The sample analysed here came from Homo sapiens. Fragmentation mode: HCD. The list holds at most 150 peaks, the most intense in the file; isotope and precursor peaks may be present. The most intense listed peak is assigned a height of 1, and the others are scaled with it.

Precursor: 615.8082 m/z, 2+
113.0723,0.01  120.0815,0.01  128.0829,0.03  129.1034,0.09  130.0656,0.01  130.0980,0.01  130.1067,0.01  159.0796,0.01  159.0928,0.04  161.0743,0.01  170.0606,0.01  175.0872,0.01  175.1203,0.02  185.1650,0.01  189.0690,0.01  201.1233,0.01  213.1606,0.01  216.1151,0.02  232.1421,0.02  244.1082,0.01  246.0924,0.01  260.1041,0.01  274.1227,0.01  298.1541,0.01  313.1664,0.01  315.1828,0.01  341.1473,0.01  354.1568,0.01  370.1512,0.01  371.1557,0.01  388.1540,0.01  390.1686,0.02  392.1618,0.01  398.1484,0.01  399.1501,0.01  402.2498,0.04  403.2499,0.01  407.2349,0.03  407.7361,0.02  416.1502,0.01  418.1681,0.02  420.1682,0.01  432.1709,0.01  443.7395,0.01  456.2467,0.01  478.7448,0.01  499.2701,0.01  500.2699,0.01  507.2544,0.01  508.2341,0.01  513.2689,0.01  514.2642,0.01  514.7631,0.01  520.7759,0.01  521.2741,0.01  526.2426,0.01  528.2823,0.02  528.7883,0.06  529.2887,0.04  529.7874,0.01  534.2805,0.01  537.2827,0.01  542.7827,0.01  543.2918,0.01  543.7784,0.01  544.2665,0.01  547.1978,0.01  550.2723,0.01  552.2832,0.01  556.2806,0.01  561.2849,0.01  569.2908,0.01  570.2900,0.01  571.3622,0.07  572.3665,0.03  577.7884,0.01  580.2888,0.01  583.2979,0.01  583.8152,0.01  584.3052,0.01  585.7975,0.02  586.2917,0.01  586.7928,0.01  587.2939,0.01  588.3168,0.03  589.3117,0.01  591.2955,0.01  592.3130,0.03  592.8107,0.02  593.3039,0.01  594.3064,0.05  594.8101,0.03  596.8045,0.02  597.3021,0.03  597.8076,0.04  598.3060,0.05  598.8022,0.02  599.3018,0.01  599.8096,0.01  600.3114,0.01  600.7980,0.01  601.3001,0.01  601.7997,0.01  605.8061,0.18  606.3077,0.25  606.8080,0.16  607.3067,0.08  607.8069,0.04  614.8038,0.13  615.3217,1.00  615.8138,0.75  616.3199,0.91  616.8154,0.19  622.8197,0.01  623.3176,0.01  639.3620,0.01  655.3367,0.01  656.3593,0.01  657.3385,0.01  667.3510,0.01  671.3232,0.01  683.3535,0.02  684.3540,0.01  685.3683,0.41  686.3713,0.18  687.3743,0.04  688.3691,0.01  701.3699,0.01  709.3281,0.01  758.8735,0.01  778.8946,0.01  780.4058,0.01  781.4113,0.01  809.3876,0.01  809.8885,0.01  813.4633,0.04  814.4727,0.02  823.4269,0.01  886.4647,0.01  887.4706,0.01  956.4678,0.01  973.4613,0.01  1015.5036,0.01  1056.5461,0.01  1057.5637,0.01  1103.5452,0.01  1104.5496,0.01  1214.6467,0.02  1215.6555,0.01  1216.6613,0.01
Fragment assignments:
175.1203: y1
232.1421: y2
402.2498: y4
588.3168: y6
685.3683: y7
813.4633: y8
407.2349: y8²⁺
500.2699: y9²⁺
528.7883: y10²⁺
514.2642: y5-NH3
667.3510: y7-H2O
615.8138: precursor²⁺
341.1473: internal PGEG
159.0928: immonium W
403.2499: y4 isotope
407.7361: y8²⁺ isotope
529.2887: y10²⁺ isotope
529.7874: y10²⁺ 2nd isotope
616.3199: precursor²⁺ isotope
686.3713: y7 isotope
687.3743: y7 2nd isotope
814.4727: y8 isotope
Sequence: [+43.0058]-MGWKPGEGIGR
Assignment confidence: high, 90%
Modified residues: carbamylation on the N-terminus; Chemical formula: C53H83N17O15S; Calculated monoisotopic mass: 1229.5975 Da; Cleavages seen: 8 of 10; Order not shown by the fragments: G6-E7, G8-I9